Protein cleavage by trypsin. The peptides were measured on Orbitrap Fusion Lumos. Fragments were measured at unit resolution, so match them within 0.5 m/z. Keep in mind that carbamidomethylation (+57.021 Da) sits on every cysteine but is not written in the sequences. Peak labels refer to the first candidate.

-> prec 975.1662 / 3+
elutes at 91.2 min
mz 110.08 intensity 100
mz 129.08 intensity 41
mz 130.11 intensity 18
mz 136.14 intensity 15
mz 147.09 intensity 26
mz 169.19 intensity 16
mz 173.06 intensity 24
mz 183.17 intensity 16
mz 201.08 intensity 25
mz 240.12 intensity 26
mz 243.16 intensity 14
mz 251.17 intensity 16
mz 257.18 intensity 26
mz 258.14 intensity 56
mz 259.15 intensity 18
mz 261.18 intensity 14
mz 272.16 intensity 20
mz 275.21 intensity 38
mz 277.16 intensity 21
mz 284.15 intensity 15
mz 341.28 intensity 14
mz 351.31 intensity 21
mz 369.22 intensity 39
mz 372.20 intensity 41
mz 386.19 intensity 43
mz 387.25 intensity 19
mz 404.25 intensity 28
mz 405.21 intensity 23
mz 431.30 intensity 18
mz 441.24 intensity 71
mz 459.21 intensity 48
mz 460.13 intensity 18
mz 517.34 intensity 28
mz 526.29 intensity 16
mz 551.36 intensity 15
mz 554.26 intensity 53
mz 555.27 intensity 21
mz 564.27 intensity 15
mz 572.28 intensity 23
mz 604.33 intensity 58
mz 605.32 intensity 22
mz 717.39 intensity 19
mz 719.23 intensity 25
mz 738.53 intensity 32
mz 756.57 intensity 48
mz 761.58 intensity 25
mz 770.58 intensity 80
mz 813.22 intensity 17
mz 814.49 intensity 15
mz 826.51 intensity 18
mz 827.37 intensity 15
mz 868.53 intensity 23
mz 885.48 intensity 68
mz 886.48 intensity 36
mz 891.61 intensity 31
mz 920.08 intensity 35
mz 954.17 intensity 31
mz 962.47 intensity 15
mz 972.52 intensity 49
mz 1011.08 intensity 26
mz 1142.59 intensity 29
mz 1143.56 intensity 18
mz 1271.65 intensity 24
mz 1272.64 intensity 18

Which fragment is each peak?
y(1) = 147.09, y(2) = 275.21, y(3) = 404.25, y(4) = 517.34, y(5) = 604.33, y(6) = 717.39, y(8) = 885.48, y(9) = 972.52, y(11) = 1142.59, y(12) = 1271.65, b(3) = 372.20, b(4) = 459.21, b(5) = 572.28, b(6) = 719.23, b(13)^2+ = 770.58, b(15)^2+ = 891.61, b(16)^2+ = 920.08, y(1)-18 = 129.08, y(2)-18 = 257.18, y(3)-18 = 386.19, b(4)-18 = 441.24, b(5)-18 = 554.26, b(18)-18^2+ = 1011.08, y(14)^2+ or b(13)-18^2+ = 761.58, y(16)^2+ or y(8)-17 = 868.53, Imm-H = 110.08, b(4) iso1 = 460.13, y(5) iso1 = 605.32, y(8) iso1 = 886.48, y(11) iso1 = 1143.56, y(12) iso1 = 1272.64

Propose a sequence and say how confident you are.
(-17.03)-QFLSLM(+15.99)EKPDVDHIEGLSPAISIEQK
Certainty: secure

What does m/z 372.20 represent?
The ion observed at m/z 372.20 is b(3). It represents the first 3 residues (QFL), charge 1+.